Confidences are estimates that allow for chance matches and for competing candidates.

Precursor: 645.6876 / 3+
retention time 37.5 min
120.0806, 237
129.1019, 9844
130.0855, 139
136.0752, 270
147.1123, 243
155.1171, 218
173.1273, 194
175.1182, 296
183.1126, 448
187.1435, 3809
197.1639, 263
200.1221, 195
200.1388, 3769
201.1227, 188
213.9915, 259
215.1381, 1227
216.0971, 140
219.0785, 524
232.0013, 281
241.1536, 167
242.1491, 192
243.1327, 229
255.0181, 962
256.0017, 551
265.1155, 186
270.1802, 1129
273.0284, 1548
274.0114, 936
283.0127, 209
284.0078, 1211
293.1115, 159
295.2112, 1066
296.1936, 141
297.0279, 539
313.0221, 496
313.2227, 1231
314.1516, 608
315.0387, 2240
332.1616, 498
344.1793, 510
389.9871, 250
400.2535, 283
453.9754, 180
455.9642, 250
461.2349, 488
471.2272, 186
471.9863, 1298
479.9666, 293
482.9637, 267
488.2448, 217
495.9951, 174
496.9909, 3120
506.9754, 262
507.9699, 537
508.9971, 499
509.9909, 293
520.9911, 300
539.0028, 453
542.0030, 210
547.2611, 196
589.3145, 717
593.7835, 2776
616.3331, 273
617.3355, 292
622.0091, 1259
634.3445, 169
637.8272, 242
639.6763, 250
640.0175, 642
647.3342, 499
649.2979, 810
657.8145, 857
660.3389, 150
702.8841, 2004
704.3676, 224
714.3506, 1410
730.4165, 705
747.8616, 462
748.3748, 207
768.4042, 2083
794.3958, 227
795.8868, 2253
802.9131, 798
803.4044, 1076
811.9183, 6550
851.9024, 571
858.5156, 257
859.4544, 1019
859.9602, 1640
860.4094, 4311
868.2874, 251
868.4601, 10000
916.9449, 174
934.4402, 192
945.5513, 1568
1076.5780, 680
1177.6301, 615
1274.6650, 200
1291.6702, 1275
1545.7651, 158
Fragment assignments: {"y1": 147.1123, "y4": 461.2349, "y5": 617.3355, "y6": 730.4165, "y7": 858.5156, "y8": 945.5513, "y9": 1076.5780, "y10": 1177.6301, "y10²⁺": 589.3145, "y11": 1291.6702, "y12²⁺": 702.8841, "y13²⁺": 768.4042, "y14²⁺": 811.9183, "y15²⁺": 868.4601, "y16³⁺": 622.0091, "b2": 200.1388, "b3": 313.2227, "b4": 400.2535, "y1-H2O": 129.1019, "y1-NH3": 130.0855, "y11-NH3": 1274.6650, "y11-NH3²⁺": 637.8272, "y14-H2O²⁺": 802.9131, "y14-NH3²⁺": 803.4044, "b2-NH3": 183.1126, "b3-H2O": 295.2112, "b3-NH3": 296.1936, "parent-H2O³⁺": 639.6763, "parent-NH3³⁺": 640.0175, "internal LS-CO": 173.1273, "internal LS": 201.1227, "internal NT": 216.0971, "internal SM": 219.0785, "internal LSM-H2O": 314.1516, "internal LSM": 332.1616, "internal RGQE": 471.2272}
Assignment: AKLSMINTMSKIRGQEK
Confidence: secure, 99%
Modifications: none | Chemical formula: C81H147N25O25S2 | Explained intensity: 53% | Bonds covered: 14 of 16 | Source protein: Endophilin-A1 (SH3GL2, Q99962) | Location: 66-82 | Species: Homo sapiens

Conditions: In terms of species, the sample is from Homo sapiens. Digestion enzyme: trypsin. The technique used to fragment the peptides was HCD.